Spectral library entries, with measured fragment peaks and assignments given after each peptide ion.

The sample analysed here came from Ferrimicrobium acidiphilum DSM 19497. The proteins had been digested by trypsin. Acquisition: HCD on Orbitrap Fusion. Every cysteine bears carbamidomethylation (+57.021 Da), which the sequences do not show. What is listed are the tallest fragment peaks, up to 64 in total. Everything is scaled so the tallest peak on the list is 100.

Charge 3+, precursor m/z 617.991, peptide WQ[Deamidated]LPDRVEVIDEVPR
- 712.384,100 y12^2
- 768.927,99 y13^2
- 833.448,54 y14^2
- 316.130,25 b2
- 612.320,19 precursor-17^3
- 615.312,15 y5
- 824.442,15 y14-18^2
- 500.285,11 y4
- 170.060,11
- 861.450,10
- 159.091,10 W immonium
- 173.405,9
- 728.397,9 y6
- 606.326,9
- 860.947,9
- 299.103,8 b2-17
- 216.102,7
- 288.135,7 a2
- 827.456,6
- 1124.563,6
- 1008.469,6
- 910.409,5
- 924.485,5
- 1108.542,5
- 1762.539,4
- 1025.513,4 b8
- 606.639,4
- 597.314,4
- 778.421,4
- 160.837,4
- 1165.214,4
- 699.090,3
- 260.809,3
Estimated probability: 99%

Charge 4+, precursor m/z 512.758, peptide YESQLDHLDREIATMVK
- 585.975,100 y15^3
- 622.987,60
- 770.914,50 y13^2
- 265.119,44 a2
- 628.990,32 y16^3
- 714.373,27 y12^2
- 656.859,23 y11^2
- 293.114,19 b2
- 617.316,16
- 551.291,15
- 568.294,13
- 216.098,12 SQ internal
- 690.855,11
- 745.868,11
- 588.329,11 y10^2
- 690.354,10
- 681.345,9
- 616.984,9
- 827.901,8
- 508.506,7 precursor-17^4
- 202.086,7
- 580.635,7
- 736.867,7
- 826.430,6 y14-17^2
- 836.409,6 b14^2
- 438.241,6 y11^3
- 173.404,6
- 835.447,6 y14^2 13C
- 246.182,6 y2
- 827.408,6 b14-18^2
- 531.785,6 y9^2
- 550.959,6
- 503.999,6
- 695.349,5
- 834.947,5 y14^2
- 811.888,5
- 878.456,5 y15^2
- 514.612,5
- 474.272,5 y8^2
- 556.968,5 y14^3
- 327.130,4
- 508.261,4 precursor-18^4
- 755.379,4
- 639.823,4
- 579.975,4
- 762.403,4 y13-17^2
- 756.362,4
- 309.119,3
- 811.393,3
- 754.861,3
- 505.275,3
- 805.912,3
- 583.307,3
- 761.904,3 y13-18^2
- 476.915,3
- 229.154,3 y2-17
- 869.948,3 y15-17^2
- 805.401,3
- 814.904,3
- 199.071,3
- 870.427,3
- 504.764,3
- 547.763,3
- 685.384,3
Estimated probability: 99%